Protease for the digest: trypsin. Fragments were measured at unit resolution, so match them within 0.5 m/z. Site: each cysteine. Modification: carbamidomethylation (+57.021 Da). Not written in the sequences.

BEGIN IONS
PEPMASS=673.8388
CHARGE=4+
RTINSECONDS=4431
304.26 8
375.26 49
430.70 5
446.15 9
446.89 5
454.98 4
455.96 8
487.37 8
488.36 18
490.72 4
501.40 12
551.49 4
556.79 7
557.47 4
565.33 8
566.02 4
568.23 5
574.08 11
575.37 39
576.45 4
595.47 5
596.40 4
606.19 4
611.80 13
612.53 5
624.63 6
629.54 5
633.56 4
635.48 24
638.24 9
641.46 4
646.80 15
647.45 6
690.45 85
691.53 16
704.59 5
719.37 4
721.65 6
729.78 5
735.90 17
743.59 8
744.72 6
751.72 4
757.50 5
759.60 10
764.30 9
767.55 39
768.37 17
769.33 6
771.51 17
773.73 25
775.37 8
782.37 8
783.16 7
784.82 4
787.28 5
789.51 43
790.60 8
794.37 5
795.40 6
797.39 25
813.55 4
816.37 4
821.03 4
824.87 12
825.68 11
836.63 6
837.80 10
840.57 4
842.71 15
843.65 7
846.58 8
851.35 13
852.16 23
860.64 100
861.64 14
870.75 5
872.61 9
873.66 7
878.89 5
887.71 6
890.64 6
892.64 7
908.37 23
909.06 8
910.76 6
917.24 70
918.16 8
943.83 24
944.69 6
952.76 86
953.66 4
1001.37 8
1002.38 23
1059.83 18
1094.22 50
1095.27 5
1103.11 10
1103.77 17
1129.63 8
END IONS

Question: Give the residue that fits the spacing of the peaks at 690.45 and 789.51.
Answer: Observed 99.06, residue mass 99.07, matched to valine (V).

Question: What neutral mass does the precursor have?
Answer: From (m/z − 1.00728) × 4 we get 2691.326 Da.

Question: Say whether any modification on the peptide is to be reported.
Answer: The answer is no.

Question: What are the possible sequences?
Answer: TLHLMFEEQYNELALAVDSIAER, probability 99%

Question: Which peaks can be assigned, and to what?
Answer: 304.26: y2, 375.26: y3, 488.36: y4, 501.40: b8 2+, 575.37: y5, 576.45: y5 13C, 646.80: b10 2+, 690.45: y6, 691.53: y6 13C, 759.60: b12-H2O 2+, 771.51: y7-H2O, 789.51: y7, 790.60: y7 13C, 824.87: b13 2+, 846.58: y15 2+, 860.64: b14 2+ or y8, 872.61: b7, 917.24: b15 2+, 952.76: b16 2+, 1002.38: b17 2+, 1059.83: b18 2+, 1094.22: b19-H2O 2+, 1103.11: b19 2+, 1129.63: b9

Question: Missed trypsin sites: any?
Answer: Missed sites: 0.

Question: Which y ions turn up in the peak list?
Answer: y2, y3, y4, y5, y6, y7 and y15.

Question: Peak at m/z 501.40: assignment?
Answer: mz=501.40; ion=b8 2+; description=the first 8 residues (TLHLMFEE), charge 2+

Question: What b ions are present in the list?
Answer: b7, b8, b9, b10, b13, b15, b16, b17, b18 and b19.